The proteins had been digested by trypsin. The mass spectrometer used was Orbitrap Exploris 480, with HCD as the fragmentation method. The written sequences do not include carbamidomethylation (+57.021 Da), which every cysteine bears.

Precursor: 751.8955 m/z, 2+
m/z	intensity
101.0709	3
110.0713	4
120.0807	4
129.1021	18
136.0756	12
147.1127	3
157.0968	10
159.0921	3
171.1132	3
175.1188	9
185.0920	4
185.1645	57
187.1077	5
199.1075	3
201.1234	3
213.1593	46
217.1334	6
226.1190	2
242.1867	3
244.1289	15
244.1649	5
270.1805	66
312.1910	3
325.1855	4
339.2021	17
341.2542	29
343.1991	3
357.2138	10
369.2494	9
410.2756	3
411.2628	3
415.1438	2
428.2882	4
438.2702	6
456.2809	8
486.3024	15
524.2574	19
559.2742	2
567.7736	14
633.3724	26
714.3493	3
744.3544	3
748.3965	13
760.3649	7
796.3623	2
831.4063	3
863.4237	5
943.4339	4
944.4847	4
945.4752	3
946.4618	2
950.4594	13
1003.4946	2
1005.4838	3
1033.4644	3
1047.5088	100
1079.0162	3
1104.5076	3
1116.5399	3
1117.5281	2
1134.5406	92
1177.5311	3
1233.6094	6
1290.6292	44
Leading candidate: VLGVSPSDDFPTIR
Assignment confidence: almost certain
Alternative assignments: none
Elemental formula: C67H107N17O22
Theoretical neutral mass: 1501.7777 Da
Bonds covered: 10 of 13
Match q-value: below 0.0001
Precursor neutral mass: 1501.776 Da
Ions assigned:
101.0709	3	unknown
110.0713	4	unknown
120.0807	4	imm. F
129.1021	18	int(GV-CO)
136.0756	12	unknown
147.1127	3	unknown
157.0968	10	int(GV)
159.0921	3	unknown
171.1132	3	int(LG)
175.1188	9	y1
185.0920	4	int(SP)
185.1645	57	a2
187.1077	5	int(VS)
199.1075	3	int(PT)
201.1234	3	unknown
213.1593	46	b2
217.1334	6	unknown
226.1190	2	int(GVS-H2O)
242.1867	3	a3
244.1289	15	int(GVS)
244.1649	5	unknown
270.1805	66	b3
312.1910	3	int(PTI)
325.1855	4	unknown
339.2021	17	unknown
341.2542	29	a4
343.1991	3	unknown
357.2138	10	int(LGVS)
369.2494	9	b4
410.2756	3	unknown
411.2628	3	unknown
415.1438	2	int(PSDD)
428.2882	4	a5
438.2702	6	b5-H2O
456.2809	8	b5
486.3024	15	y4
524.2574	19	y9²⁺
559.2742	2	unknown
567.7736	14	y10²⁺
633.3724	26	y5
714.3493	3	unknown
744.3544	3	unknown
748.3965	13	y6
760.3649	7	unknown
796.3623	2	unknown
831.4063	3	unknown
863.4237	5	y7
943.4339	4	unknown
944.4847	4	unknown
945.4752	3	unknown
946.4618	2	unknown
950.4594	13	y8
1003.4946	2	unknown
1005.4838	3	unknown
1033.4644	3	unknown
1047.5088	100	y9
1079.0162	3	unknown
1104.5076	3	unknown
1116.5399	3	y10-H2O
1117.5281	2	unknown
1134.5406	92	y10
1177.5311	3	unknown
1233.6094	6	y11
1290.6292	44	y12